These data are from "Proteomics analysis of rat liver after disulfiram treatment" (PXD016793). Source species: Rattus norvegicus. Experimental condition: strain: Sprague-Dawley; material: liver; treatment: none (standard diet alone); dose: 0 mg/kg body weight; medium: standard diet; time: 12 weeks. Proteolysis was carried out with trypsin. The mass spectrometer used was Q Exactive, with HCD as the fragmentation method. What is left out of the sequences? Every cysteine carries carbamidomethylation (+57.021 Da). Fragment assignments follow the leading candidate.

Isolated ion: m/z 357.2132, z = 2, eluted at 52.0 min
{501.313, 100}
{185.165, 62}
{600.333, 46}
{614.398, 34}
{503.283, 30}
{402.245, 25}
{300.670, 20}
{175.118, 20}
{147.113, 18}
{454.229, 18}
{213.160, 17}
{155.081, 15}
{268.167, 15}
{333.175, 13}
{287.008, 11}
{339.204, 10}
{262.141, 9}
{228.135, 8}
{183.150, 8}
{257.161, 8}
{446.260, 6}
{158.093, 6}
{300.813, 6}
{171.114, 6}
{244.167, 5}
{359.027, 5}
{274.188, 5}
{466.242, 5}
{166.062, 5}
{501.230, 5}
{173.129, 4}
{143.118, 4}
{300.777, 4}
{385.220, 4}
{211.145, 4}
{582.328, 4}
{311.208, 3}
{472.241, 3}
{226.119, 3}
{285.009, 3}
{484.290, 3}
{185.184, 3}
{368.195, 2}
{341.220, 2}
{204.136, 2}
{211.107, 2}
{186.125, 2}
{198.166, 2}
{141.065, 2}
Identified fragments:
mz,ion
600.333,y6
503.283,y5
300.670,y6^2
147.113,y1
454.229,PGLAD internal
268.167,b3
333.175,y3
339.204,PGLA internal
262.141,y2
183.150,a2
446.260,y4
211.145,b2
582.328,y6-18
Leading candidate: IPGLADK (confidence 98%)
Elemental formula: C32H56N8O10
Precursor error: -0.1 ppm
Intensity explained: 33%
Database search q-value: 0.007
Measured neutral mass: 712.412 Da